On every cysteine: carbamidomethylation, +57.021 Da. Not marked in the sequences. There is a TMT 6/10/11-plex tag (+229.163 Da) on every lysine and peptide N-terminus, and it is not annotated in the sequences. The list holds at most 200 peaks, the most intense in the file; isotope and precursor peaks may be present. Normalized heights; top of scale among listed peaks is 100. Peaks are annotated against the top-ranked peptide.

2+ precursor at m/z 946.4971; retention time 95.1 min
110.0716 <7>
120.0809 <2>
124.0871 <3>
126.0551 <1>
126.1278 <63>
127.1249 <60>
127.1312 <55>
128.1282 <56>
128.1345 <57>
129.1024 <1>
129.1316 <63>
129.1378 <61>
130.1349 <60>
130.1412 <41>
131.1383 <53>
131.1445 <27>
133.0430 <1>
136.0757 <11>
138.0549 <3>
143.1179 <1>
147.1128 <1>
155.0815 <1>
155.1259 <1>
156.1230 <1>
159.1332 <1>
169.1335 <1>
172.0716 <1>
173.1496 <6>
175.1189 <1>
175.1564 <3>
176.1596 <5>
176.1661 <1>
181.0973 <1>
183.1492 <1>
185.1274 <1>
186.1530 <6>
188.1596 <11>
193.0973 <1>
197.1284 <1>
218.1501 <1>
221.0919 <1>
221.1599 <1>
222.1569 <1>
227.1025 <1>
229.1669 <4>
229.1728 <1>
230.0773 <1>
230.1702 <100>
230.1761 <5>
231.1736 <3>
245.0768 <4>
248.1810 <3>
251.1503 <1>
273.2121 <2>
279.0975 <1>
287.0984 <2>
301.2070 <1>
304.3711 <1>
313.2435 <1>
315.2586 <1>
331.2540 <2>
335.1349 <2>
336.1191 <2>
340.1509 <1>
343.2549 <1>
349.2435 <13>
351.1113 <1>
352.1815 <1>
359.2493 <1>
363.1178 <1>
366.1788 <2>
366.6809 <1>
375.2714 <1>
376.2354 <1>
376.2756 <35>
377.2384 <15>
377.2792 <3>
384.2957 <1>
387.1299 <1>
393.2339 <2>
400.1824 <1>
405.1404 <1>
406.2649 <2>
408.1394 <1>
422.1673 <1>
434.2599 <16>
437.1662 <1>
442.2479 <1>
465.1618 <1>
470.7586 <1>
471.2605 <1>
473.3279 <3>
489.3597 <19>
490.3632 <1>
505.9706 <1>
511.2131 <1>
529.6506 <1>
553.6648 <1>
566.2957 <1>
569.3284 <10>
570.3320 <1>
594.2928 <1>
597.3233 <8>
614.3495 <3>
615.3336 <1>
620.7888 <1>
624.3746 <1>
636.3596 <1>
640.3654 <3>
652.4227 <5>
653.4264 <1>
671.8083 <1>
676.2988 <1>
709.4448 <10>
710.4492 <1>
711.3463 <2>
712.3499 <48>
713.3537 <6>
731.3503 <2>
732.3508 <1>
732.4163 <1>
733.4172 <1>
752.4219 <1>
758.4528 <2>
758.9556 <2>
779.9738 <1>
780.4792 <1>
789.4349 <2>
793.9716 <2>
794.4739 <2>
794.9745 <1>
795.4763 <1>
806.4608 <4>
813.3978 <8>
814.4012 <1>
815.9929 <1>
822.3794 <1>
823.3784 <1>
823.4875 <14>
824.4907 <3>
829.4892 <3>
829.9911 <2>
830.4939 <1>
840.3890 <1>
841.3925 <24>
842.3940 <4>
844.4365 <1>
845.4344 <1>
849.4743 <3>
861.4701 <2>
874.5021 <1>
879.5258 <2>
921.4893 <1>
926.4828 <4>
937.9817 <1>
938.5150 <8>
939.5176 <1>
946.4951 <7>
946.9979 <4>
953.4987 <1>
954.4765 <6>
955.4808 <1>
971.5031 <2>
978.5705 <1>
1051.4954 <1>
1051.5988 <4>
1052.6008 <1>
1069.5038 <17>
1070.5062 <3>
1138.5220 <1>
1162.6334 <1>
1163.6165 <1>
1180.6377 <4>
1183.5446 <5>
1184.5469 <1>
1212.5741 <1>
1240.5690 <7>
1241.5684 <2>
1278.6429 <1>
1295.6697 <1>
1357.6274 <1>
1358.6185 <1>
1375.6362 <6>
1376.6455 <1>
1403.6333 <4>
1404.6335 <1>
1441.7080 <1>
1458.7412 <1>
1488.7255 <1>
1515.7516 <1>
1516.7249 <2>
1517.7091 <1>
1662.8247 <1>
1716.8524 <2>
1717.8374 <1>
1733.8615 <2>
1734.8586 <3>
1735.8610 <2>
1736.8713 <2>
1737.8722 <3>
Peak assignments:
* 376.2756 = y(1)
* 489.3597 = y(2)
* 652.4227 = y(3)
* 709.4448 = y(4)
* 823.4875 = y(5)
* 938.5150 = y(6)
* 1051.5988 = y(7)
* 1180.6377 = y(8)
* 1295.6697 = y(9)
* 1458.7412 = y(10)
* 1515.7516 = y(11)
* 377.2384 = b(1)
* 434.2599 = b(2)
* 597.3233 = b(3)
* 712.3499 = b(4)
* 841.3925 = b(5)
* 954.4765 = b(6)
* 1069.5038 = b(7)
* 1183.5446 = b(8)
* 1240.5690 = b(9)
* 1403.6333 = b(10)
* 1516.7249 = b(11)
* 359.2493 = y(1)-NH3
* 806.4608 = y(5)-NH3
* 921.4893 = y(6)-NH3
* 1162.6334 = y(8)-H2O
* 1163.6165 = y(8)-NH3
* 1278.6429 = y(9)-NH3
* 1441.7080 = y(10)-NH3
* 1051.4954 = b(7)-H2O
* 349.2435 = a(1)
* 406.2649 = a(2)
* 569.3284 = a(3)
* 813.3978 = a(5)
* 926.4828 = a(6)
* 1212.5741 = a(9)
* 1375.6362 = a(10)
* 1488.7255 = a(11)
* 937.9817 = precursor-NH3(2+)
* 946.4951 = precursor(2+)
* 172.0716 = NG internal
* 193.0973 = GY-CO internal
* 221.0919 = GY internal
* 230.0773 = DN internal
* 245.0768 = DE internal
* 279.0975 = YD internal
* 287.0984 = DNG internal
* 335.1349 = NGY internal
* 336.1191 = GYD internal
* 400.1824 = IDNG internal
* 408.1394 = YDE internal
* 465.1618 = GYDE internal
* 120.0809 = imm. F
* 136.0757 = imm. Y
* 230.1702 = intact tag
* 126.1278 = reporter
* 127.1249 = reporter
* 127.1312 = reporter
* 128.1282 = reporter
* 128.1345 = reporter
* 129.1316 = reporter
* 129.1378 = reporter
* 130.1349 = reporter
* 130.1412 = reporter
* 131.1383 = reporter
* 131.1445 = reporter
* 231.1736 = intact tag 13C
* 377.2792 = y(1) 13C
* 490.3632 = y(2) 13C
* 570.3320 = a(3) 13C
* 653.4264 = y(3) 13C
* 710.4492 = y(4) 13C
* 713.3537 = b(4) 13C
* 814.4012 = a(5) 13C
* 824.4907 = y(5) 13C
* 842.3940 = b(5) 13C
* 939.5176 = y(6) 13C
* 946.9979 = precursor(2+) 13C
* 955.4808 = b(6) 13C
* 1052.6008 = y(7) 13C
* 1070.5062 = b(7) 13C
* 1184.5469 = b(8) 13C
* 1241.5684 = b(9) 13C
* 1376.6455 = a(10) 13C
* 1404.6335 = b(10) 13C
Peptide call: FGYDEIDNGYLK
Estimated probability: 0.99
Elemental formula: C82[13C]8H132N16[15N]2O26
Calculated monoisotopic mass: 1890.9769 Da
Share of listed intensity explained: 85%
Bonds covered: 11 of 11
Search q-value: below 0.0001
Protein match: Peroxisomal acyl-coenzyme A oxidase 1 (ACOX1, Q15067)
Position in protein: 230-241
Protein's organism: Homo sapiens
Order not shown by the fragments: none

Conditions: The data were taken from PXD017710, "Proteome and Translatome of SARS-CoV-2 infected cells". Species sampled: Homo sapiens. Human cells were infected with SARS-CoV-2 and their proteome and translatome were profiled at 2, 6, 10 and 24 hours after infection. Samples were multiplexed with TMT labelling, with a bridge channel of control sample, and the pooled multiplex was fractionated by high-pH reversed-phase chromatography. Conditions of this sample: run type: fraction series; material: cells; fraction: 4. Digestion: trypsin. Fragmentation: HCD; instrument: Q Exactive HF.